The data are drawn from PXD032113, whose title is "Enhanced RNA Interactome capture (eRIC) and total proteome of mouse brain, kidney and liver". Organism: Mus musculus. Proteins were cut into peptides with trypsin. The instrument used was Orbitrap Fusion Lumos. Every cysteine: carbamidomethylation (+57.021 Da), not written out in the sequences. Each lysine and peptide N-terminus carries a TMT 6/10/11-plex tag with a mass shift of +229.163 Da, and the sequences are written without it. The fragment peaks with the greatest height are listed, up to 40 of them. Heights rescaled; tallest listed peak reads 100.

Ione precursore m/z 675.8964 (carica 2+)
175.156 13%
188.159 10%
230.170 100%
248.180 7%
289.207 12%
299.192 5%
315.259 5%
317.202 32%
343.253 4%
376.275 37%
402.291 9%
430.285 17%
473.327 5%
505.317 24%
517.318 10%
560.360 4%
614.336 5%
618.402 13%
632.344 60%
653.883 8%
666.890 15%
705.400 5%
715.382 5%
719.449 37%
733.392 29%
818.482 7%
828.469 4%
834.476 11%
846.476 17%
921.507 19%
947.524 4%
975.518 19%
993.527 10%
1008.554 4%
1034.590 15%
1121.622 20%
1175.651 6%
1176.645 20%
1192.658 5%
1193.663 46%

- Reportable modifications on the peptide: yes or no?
  None.

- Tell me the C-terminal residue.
  Lysine (K)

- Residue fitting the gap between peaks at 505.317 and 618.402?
  The two peaks differ by 113.085; this matches leucine or isoleucine (L/I), residue mass 113.084.

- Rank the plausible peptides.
    SLSDTIEK: 98%

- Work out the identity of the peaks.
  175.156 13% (unknown)
188.159 10% (unknown)
230.170 100% (cleaved tag)
248.180 7% (unknown)
289.207 12% (a1)
299.192 5% (unknown)
315.259 5% (unknown)
317.202 32% (b1)
343.253 4% (unknown)
376.275 37% (y1)
402.291 9% (a2)
430.285 17% (b2)
473.327 5% (unknown)
505.317 24% (y2)
517.318 10% (b3)
560.360 4% (unknown)
614.336 5% (b4-H2O)
618.402 13% (y3)
632.344 60% (b4)
653.883 8% (unknown)
666.890 15% (precursor-H2O++)
705.400 5% (a5)
715.382 5% (b5-H2O)
719.449 37% (y4)
733.392 29% (b5)
818.482 7% (a6)
828.469 4% (b6-H2O)
834.476 11% (y5)
846.476 17% (b6)
921.507 19% (y6)
947.524 4% (a7)
975.518 19% (b7)
993.527 10% (unknown)
1008.554 4% (unknown)
1034.590 15% (y7)
1121.622 20% (unknown)
1175.651 6% (unknown)
1176.645 20% (unknown)
1192.658 5% (unknown)
1193.663 46% (unknown)